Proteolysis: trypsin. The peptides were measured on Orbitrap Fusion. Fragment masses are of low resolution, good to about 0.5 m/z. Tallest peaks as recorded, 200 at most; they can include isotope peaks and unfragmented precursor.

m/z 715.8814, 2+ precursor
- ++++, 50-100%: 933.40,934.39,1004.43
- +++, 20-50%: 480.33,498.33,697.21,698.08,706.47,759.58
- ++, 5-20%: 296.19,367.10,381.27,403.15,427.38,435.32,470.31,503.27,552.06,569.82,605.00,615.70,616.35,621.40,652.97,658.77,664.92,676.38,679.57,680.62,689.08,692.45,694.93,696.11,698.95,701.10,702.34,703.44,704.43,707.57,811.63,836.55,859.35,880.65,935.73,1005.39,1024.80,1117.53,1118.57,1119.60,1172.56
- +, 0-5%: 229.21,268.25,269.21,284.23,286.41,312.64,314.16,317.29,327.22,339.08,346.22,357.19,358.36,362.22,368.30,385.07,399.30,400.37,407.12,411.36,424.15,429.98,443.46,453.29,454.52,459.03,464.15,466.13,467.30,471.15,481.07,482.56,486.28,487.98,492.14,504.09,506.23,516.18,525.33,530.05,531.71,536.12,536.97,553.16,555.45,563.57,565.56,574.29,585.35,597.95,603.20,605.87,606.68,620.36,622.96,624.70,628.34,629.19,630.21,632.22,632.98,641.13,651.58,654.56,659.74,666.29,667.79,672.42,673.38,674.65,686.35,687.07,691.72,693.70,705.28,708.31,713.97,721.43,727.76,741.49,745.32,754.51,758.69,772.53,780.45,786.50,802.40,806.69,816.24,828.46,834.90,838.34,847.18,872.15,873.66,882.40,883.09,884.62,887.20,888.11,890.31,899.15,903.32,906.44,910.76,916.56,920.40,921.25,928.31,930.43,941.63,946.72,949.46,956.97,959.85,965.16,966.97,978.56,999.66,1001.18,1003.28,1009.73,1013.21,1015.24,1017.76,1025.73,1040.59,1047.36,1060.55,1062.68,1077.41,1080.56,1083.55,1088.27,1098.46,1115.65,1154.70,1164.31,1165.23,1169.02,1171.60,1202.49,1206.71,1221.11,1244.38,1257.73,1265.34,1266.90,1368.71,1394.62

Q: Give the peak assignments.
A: y8 at 933.40, y9 at 1004.43, y10 at 1117.53, y11++ at 615.70, b3 at 314.16, b4 at 427.38, b5 at 498.33, b11 at 1171.60, b3-H2O at 296.19, b5-H2O at 480.33, b7-NH3 at 692.45, a4 at 399.30, a5 at 470.31, parent-H2O++ at 706.47, y8 isotope at 934.39, y9 isotope at 1005.39, y10 isotope at 1118.57

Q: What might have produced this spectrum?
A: VTILAPNDEAM(ox)LK
ID confidence: near certain, 99%

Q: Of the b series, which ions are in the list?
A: b3, b4, b5 and b11.

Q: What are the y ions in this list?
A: y8, y9, y10 and y11.

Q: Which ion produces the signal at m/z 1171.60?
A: mz=1171.60; ion=b11; description=the first 11 residues (VTILAPNDEAM), charge 1+